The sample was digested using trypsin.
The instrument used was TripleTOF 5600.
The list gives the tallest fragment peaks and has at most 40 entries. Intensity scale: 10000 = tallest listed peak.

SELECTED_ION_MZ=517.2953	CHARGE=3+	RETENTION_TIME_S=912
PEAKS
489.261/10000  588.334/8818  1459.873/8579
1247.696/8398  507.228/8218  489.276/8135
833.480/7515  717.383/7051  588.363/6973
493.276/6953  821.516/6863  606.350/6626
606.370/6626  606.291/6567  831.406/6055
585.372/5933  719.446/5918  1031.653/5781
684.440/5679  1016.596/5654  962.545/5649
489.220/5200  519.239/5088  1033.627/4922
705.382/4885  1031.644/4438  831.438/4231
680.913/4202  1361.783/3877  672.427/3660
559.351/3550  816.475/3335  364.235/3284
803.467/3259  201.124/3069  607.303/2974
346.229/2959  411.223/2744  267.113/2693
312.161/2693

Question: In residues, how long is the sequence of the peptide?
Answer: 13 residues.

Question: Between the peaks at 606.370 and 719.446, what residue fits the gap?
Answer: A difference of 113.076 is observed; it matches leucine or isoleucine (L/I), residue mass 113.084.

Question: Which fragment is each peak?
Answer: {"y(4)": 489.261, "y(5) +V": 588.334, "y(6) +E": 717.383, "y(7) +N": 831.406, "b(3) +LLH": 364.235, "b(4) +E": 493.276, "b(5) +L": 606.370, "b(6) +L": 719.446, "b(7) +N": 833.480, "b(8) +E": 962.545, "b(3)-18": 346.229, "b(7)-17": 816.475}

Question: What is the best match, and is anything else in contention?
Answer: LLHELLNEVDLNK
Estimated confidence: firm
Also possible: none

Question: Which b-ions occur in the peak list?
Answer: b3, b4, b5, b6, b7 and b8.

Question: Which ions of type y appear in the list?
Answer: y4, y5, y6 and y7.